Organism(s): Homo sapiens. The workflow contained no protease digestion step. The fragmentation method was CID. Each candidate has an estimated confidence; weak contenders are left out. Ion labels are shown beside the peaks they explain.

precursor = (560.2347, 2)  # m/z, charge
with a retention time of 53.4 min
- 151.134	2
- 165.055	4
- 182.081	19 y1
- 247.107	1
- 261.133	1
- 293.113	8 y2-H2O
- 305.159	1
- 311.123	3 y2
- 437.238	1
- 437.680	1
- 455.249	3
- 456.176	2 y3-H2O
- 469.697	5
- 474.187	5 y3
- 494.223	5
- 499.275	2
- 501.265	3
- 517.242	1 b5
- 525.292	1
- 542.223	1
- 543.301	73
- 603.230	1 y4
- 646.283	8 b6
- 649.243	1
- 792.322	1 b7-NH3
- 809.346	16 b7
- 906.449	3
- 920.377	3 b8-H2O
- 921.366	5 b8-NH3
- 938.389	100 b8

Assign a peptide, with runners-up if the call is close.
1. QPGSFEYEY (very strong, 99%)

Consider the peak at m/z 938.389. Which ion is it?
Ion: b8. m/z: 938.389. Corresponds to the first 8 residues (QPGSFEYE), charge 1+.

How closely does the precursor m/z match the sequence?
Calculated m/z 560.2351 implies an error of -0.7 ppm.

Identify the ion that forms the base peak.
The ion observed at m/z 938.389 is b8. It represents the first 8 residues (QPGSFEYE), charge 1+.

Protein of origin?
Non-POU domain-containing octamer-binding protein (NONO, Q15233), residues 259 to 267.